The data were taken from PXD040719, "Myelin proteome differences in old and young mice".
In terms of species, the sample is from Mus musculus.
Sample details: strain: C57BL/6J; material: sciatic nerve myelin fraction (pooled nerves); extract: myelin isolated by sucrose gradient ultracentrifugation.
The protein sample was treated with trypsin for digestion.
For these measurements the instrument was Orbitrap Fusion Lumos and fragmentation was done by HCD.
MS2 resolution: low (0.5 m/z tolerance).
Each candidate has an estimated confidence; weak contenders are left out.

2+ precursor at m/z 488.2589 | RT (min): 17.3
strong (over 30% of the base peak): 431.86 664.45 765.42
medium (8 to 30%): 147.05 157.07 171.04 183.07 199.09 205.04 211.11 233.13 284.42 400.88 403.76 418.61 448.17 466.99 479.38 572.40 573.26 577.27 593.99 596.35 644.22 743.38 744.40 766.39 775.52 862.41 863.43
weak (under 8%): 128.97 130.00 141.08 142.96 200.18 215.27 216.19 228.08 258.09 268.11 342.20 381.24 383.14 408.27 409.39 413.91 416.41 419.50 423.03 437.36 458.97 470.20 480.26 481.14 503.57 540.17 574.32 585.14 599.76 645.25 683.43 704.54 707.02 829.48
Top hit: LPTSESSVR - very high
Formula: C40H70N12O16; Calculated monoisotopic mass: 974.5033 Da; Error: -0.0 ppm; Intensity explained: 44%; Bond coverage: 5 of 8; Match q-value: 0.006; Observed mass: 974.503 Da; Stretches of unproven order: S6-R9
Identified fragments:
ion	m/z
y1-18	157.07
a2	183.07
b2	211.11
b4-18	381.24
y8^2	431.86
y4	448.17
p-18^2	479.38
y5	577.27
y6	664.45
y7	765.42
y7 isotope	766.39
y8	862.41
y8 isotope	863.43